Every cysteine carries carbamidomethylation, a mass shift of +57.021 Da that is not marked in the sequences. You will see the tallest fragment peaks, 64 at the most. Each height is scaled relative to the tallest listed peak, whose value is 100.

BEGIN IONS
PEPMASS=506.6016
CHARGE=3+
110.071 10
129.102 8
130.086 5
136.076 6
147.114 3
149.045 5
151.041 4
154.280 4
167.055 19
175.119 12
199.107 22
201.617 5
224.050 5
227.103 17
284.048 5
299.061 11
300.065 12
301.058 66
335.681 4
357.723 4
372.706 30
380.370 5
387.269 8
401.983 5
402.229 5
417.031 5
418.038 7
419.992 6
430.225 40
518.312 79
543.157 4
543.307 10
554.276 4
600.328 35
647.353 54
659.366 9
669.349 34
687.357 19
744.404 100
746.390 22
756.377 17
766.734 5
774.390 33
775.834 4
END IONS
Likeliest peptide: RCIIGSSPEMLVR
Conf.: very high
Not ruled out: none
PTMs: only the fixed ones
Chemical formula: C63H112N20O19S2
Share of listed intensity explained: 68%
Bonds covered: 9 of 12
Species: Nitrososphaera viennensis
Measured neutral mass: 1516.783 Da
Residues the ladder does not order: R1-I3, L11-V12
Fragment ions: {"y_1": 175.119, "y_3": 387.269, "y_4": 518.312, "y_5": 647.353, "y_6": 744.404, "y_6 2+": 372.706, "b_3": 430.225, "b_4": 543.307, "b_5": 600.328, "b_6": 687.357, "b_7": 774.390, "b_6-H2O": 669.349, "b_7-H2O": 756.377, "a_3": 402.229, "a_6": 659.366, "int PE-CO": 199.107, "int PE": 227.103}

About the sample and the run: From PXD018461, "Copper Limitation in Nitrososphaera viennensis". Material from Nitrososphaera viennensis EN76 was analysed. Sample details: strain: EN76; material: cells; treatment: copper limitation (TETA chelator); time: 13 days; extract: TRIzol protein extract. Protease used: trypsin. Spectra from Q Exactive Plus. Fragment peaks have been charge-reduced to 1+ wherever their charge could be determined.